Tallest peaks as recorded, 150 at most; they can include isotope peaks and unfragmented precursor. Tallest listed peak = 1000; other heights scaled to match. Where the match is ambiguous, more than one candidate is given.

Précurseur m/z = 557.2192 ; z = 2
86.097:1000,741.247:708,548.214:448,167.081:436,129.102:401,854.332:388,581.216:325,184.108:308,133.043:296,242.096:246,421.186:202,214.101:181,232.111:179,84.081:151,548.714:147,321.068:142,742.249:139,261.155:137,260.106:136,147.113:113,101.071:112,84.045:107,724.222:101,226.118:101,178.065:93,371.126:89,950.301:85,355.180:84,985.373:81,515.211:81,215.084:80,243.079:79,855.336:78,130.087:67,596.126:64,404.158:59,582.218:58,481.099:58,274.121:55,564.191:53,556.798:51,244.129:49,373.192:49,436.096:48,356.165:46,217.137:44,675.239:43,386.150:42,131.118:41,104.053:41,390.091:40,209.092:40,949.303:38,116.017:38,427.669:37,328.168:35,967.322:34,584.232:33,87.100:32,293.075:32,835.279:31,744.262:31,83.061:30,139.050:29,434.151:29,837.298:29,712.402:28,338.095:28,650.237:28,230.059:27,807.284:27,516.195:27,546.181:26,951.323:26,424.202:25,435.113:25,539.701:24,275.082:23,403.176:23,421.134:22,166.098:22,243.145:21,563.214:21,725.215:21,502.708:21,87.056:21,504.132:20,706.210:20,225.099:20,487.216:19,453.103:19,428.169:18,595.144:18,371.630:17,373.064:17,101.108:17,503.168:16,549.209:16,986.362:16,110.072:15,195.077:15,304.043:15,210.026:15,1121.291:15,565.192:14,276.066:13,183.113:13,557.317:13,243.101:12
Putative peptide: QMIC[Carbamidomethyl]C[Carbamidomethyl]C[Carbamidomethyl]NK
Est. probability: 99%
Mass error: +0.3 ppm | Explained intensity: 74% | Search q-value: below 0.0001 | Stretches of unproven order: none
Fragment matches: {"84.045": "imm Q-NH3", "84.081": "imm K-NH3", "86.097": "imm L/I", "87.056": "imm N", "87.100": "imm L/I 13C", "101.071": "a1", "101.108": "imm K", "104.053": "imm M", "129.102": "y1-H2O", "130.087": "y1-NH3", "133.043": "imm C(cam)", "147.113": "y1", "232.111": "a2", "242.096": "b2-H2O", "243.079": "b2-NH3", "243.101": "b2-H2O 13C", "243.145": "y2-H2O", "244.129": "y2-NH3", "260.106": "b2", "261.155": "y2", "274.121": "int. IC[Carbamidomethyl]", "275.082": "int. C[Carbamidomethyl]N", "293.075": "int. C[Carbamidomethyl]C[Carbamidomethyl]-CO", "321.068": "int. C[Carbamidomethyl]C[Carbamidomethyl]", "355.180": "b3-H2O", "356.165": "b3-NH3", "371.126": "y5^2", "371.630": "y5^2 13C", "373.192": "b3", "403.176": "y3-H2O", "404.158": "y3-NH3", "421.186": "y3", "427.669": "y6^2", "428.169": "y6^2 13C", "434.151": "int. IC[Carbamidomethyl]C[Carbamidomethyl]", "435.113": "int. C[Carbamidomethyl]C[Carbamidomethyl]N", "481.099": "int. C[Carbamidomethyl]C[Carbamidomethyl]C[Carbamidomethyl]", "515.211": "b4-H2O", "516.195": "b4-NH3", "548.214": "precursor-H2O^2", "548.714": "precursor-H2O^2 13C", "564.191": "y4-NH3", "565.192": "int. MIC[Carbamidomethyl]C[Carbamidomethyl]", "581.216": "y4", "582.218": "y4 13C", "595.144": "int. C[Carbamidomethyl]C[Carbamidomethyl]C[Carbamidomethyl]N", "675.239": "b5-H2O", "724.222": "y5-NH3", "741.247": "y5", "742.249": "y5 13C", "835.279": "b6-H2O", "837.298": "y6-NH3", "854.332": "y6", "855.336": "y6 13C", "950.301": "b7-NH3", "967.322": "b7", "985.373": "y7"}

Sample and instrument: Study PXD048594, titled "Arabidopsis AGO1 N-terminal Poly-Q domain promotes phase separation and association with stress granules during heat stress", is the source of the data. Origin (species): Arabidopsis thaliana. Peptides were produced with trypsin as the protease. The measurements were made on Q Exactive Plus.